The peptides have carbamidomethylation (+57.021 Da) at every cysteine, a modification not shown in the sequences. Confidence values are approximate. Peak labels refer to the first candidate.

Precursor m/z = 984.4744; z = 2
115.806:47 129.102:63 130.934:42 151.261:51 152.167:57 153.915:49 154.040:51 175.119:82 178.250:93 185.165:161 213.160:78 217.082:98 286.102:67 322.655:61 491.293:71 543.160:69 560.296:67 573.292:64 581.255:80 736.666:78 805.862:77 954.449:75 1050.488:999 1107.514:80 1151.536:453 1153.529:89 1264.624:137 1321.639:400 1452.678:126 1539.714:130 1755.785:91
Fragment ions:
ion	m/z
y1 +R	175.119
y5	581.255
y10	1050.488
y11 +T	1151.536
y12 +L	1264.624
y13 +G	1321.639
y14 +M	1452.678
y15 +S	1539.714
y17 +DT	1755.785
b2 +VI	213.160
a2	185.165
DT internal	217.082
Top candidate: VIDTSMGLTPLAGMMMGSR
ID confidence: very high
Modifications: none
Calculated mass: 1966.9348 Da
Precursor error: -0.3 ppm
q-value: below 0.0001
Organism: Prevotella intermedia
Residues whose order the peaks leave open: V1-I2, D3-T4, P10-M14, M15-S18

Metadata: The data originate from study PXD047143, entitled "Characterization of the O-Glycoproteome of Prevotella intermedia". The analysed material came from Prevotella intermedia ATCC 25611 = DSM 20706. Conditions of this sample: strain: ATCC 25611. The proteins had been digested by trypsin. The instrument used was Orbitrap Fusion Lumos.